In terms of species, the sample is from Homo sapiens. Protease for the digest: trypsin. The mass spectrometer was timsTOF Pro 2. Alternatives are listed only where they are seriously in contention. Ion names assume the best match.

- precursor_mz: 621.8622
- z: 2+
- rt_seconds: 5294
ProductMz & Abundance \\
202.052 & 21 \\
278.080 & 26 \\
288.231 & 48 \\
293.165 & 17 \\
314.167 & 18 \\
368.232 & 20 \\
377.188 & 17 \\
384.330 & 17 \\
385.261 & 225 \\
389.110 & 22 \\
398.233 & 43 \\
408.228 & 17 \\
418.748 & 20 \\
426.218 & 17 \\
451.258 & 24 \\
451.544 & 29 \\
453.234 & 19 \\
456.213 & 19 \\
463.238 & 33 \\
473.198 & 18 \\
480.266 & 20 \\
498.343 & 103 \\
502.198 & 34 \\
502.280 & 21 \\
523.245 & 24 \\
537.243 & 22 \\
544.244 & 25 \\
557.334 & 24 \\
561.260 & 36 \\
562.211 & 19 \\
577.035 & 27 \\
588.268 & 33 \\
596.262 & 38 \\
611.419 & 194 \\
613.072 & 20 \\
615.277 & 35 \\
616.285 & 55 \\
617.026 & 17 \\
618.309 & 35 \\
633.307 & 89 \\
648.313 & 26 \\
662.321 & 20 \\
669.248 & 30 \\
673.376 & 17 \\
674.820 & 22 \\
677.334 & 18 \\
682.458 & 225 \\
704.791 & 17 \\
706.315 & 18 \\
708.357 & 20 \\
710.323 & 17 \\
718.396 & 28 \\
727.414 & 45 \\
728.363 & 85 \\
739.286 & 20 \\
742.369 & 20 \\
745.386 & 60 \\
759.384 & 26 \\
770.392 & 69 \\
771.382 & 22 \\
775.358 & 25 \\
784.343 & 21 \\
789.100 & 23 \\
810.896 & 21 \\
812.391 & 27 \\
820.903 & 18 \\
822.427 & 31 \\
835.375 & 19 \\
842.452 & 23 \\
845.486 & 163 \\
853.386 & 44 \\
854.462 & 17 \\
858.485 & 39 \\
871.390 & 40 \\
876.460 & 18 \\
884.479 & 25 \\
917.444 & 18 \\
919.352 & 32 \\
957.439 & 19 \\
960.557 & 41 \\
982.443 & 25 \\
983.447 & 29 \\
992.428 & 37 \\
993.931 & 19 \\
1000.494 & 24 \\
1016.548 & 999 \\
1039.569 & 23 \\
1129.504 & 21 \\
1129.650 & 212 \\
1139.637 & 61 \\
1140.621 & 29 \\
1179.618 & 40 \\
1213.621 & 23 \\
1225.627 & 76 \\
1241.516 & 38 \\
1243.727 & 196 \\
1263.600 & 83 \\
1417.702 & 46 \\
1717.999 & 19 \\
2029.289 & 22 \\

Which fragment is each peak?
385.26 = y(3); 498.34 = y(4); 611.42 = y(5); 682.46 = y(6); 845.49 = y(7); 480.27 = y(8)^2; 1016.55 = y(9); 1129.65 = y(10); 398.23 = b(4); 561.26 = b(5); 745.39 = b(7); 858.49 = b(8); 368.23 = y(3)-NH3; 544.24 = b(5)-NH3; 615.28 = b(6)-NH3; 728.36 = b(7)-NH3; 278.08 = internal NM[Dioxidation]

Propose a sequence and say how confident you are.
LIGNM[Dioxidation]ALLPIR
Probability correct: 90%
Close rivals: none in contention

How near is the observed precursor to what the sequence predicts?
The theoretical m/z is 621.8656, which gives an error of -5.4 ppm.